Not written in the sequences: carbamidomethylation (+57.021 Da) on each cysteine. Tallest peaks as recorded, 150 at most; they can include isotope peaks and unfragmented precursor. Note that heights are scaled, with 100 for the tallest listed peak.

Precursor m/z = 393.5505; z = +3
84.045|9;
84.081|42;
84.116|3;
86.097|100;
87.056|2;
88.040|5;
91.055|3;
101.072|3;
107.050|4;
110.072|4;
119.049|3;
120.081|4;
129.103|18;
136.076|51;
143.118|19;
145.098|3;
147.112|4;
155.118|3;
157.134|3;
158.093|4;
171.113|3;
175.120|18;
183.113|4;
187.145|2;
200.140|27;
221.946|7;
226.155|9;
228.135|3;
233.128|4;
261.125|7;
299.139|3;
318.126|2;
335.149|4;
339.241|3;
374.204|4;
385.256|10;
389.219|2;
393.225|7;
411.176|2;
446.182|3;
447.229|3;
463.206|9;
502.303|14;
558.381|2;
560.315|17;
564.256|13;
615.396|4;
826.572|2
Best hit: KPYLITQCR, probability 0.99
Calculated mass: 1177.6278 Da | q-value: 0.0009 | From protein: Acetyl-CoA hydrolase (SMACR_09176, A0A8S8ZFY2) | Protein positions: 206-214
Explained peaks:
- imm Q-NH3, 84.05
- imm K-NH3, 84.08
- imm L/I, 86.10
- imm Q, 101.07
- imm Y, 136.08
- y1-NH3, 158.09
- y1, 175.12
- b2, 226.16
- int(PY-CO), 233.13
- int(PY), 261.13
- y2-NH3, 318.13
- y2, 335.15
- b3, 389.22
- y3-NH3, 446.18
- y3, 463.21
- b4, 502.30
- y4, 564.26
- b5, 615.40

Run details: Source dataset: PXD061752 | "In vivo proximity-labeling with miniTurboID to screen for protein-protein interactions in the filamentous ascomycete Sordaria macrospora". Sample source (organism): Sordaria macrospora. Mycelium grown 3 days in BMM, biotin pulse; lysis, Strep-Tactin affinity capture of biotinylated proteins, SDS-PAGE, in-gel trypsin digestion, C18 StageTips; nanoLC C18 on Q Exactive HF, data-dependent top10 HCD; MaxQuant LFQ. The proteins were cleaved with trypsin. Instrument used: Q Exactive HF. The software merged each recognised isotope cluster into one peak at charge 1.